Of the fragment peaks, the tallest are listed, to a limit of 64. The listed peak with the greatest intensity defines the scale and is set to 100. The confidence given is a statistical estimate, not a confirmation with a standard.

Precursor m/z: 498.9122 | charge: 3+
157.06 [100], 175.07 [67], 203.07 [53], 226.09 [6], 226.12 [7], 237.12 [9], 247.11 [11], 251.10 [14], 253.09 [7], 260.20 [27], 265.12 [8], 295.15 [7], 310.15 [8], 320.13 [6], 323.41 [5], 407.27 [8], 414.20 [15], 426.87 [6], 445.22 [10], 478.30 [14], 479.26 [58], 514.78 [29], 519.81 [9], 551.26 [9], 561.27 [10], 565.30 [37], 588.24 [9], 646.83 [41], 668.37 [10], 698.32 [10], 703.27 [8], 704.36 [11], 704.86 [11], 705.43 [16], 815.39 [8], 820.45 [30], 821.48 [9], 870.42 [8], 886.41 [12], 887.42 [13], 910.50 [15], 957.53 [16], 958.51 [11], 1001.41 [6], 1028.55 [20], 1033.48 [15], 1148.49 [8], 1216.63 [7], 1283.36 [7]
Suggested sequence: SDYTAHDVQAFIK - 99%
PTMs: none; Elemental formula: C67H99N17O22; Monoisotopic mass: 1493.7151 Da; Bond coverage: 10 of 12; From protein: Apolipoprotein B-100 (BV898_00099, A0A1W0XEP6); Order taken from the database: V8-Q9, I12-K13
Labelled peaks: 260.20: y2, 407.27: y3, 478.30: y4, 705.43: y6, 820.45: y7, 957.53: y8, 479.26: y8^2, 1028.55: y9, 514.78: y9^2, 565.30: y10^2, 646.83: y11^2, 704.36: y12^2, 203.07: b2, 175.07: a2, 237.12: int(YT-CO), 247.11: int(YT-H2O), 253.09: int(HD), 265.12: int(YT), 310.15: int(TAH), 414.20: int(DVQA), 704.86: y12^2+i

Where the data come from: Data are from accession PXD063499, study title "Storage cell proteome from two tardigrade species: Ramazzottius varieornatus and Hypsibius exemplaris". Organisms in this study: Ramazzottius varieornatus and Hypsibius exemplaris. Recorded for this sample: material: storage cells; treatment: starved 48 h. The protease here was trypsin. How were the spectra acquired? On Orbitrap Exploris 480, using HCD.